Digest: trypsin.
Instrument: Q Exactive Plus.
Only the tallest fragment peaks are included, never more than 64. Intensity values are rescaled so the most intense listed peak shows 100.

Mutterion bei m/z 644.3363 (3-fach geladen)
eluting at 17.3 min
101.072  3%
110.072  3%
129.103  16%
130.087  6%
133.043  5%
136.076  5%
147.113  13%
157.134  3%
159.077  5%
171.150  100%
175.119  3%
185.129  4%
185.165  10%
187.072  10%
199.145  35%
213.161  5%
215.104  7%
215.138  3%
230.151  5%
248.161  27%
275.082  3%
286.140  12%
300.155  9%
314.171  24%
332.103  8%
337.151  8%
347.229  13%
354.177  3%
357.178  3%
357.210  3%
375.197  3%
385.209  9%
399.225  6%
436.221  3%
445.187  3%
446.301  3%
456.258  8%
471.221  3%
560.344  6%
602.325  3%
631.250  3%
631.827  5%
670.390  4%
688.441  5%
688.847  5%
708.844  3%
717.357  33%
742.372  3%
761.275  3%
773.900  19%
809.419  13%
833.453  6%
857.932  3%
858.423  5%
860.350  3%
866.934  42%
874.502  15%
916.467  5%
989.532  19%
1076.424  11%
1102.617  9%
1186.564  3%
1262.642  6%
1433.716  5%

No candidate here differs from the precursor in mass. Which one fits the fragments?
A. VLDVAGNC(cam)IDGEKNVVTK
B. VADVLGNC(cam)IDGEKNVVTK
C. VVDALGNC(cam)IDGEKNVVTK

C; VVDALGNC(cam)IDGEKNVVTK. The number of matched b and y ions is 16 for A, 18 for B and 21 for C.

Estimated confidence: 99%
Labelled peaks:
- y1-H2O, 129.10
- y1-NH3, 130.09
- imm(C(cam)), 133.04
- y1, 147.11
- int. AL-CO, 157.13
- int. DA-CO, 159.08
- a2, 171.15
- int. AL, 185.13
- int. DA, 187.07
- b2, 199.15
- int. VD, 215.10
- y4-NH3²⁺, 215.14
- y2-H2O, 230.15
- y2, 248.16
- int. NC(cam), 275.08
- int. VDA, 286.14
- int. DAL, 300.16
- b3, 314.17
- int. GNC(cam), 332.10
- y3, 347.23
- int. DALG, 357.18
- b4, 385.21
- int. VDAL, 399.23
- int. LGNC(cam), 445.19
- y4, 446.30
- y5, 560.34
- y11²⁺, 631.83
- y6, 688.44
- y12²⁺, 688.85
- y13-NH3²⁺, 708.84
- y13²⁺, 717.36
- y14²⁺, 773.90
- y15²⁺, 809.42
- y16-H2O²⁺, 857.93
- y16-NH3²⁺, 858.42
- y16²⁺, 866.93
- y8, 874.50
- y17²⁺, 916.47
- y9, 989.53
- y10, 1102.62
- y11, 1262.64
- y13, 1433.72